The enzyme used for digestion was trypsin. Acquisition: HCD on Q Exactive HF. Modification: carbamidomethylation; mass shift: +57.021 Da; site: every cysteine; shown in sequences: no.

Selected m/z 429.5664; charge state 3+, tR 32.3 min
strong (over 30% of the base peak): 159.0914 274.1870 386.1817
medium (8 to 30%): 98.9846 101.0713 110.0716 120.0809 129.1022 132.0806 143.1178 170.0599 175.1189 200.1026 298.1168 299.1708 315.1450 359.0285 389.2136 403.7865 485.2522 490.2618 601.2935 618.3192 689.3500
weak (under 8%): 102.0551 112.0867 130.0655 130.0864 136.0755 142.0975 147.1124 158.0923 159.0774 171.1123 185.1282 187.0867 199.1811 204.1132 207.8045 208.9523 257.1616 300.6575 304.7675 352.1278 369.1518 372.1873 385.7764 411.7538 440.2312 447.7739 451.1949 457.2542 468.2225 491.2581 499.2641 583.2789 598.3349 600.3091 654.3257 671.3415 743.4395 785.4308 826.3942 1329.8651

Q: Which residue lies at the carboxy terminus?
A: R, arginine.

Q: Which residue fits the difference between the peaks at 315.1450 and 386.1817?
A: For a gap of 71.0367, the match is alanine (A), with residue mass 71.0371.

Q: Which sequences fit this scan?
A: WQAVLAQTDVR 0.99

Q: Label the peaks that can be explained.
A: 101.0713 (immonium Q) | 112.0867 (immonium R-NH3) | 143.1178 (int AV-CO) | 158.0923 (y(1)-NH3+) | 159.0914 (immonium W) | 171.1123 (int AV) | 175.1189 (y(1)+) | 185.1282 (int LA) | 200.1026 (int QA) | 257.1616 (y(2)-NH3+) | 274.1870 (y(2)+) | 298.1168 (b(2)-NH3+) | 299.1708 (int QAV) | 300.6575 (y(5)-H2O++) | 315.1450 (b(2)+) | 369.1518 (b(3)-NH3+) | 372.1873 (y(3)-NH3+) | 386.1817 (b(3)+) | 389.2136 (y(3)+) | 457.2542 (a(4)+) | 468.2225 (b(4)-NH3+) | 485.2522 (b(4)+) | 490.2618 (y(4)+) | 598.3349 (b(5)+) | 600.3091 (y(5)-H2O+) | 601.2935 (y(5)-NH3+) | 618.3192 (y(5)+) | 671.3415 (y(6)-H2O+)

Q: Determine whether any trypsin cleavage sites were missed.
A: No missed sites.

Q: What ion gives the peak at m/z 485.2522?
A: The ion b(4)+ gives the peak at m/z 485.2522; it corresponds to the first 4 residues (WQAV), charge 1+.

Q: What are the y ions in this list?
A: y1, y2, y3, y4 and y5.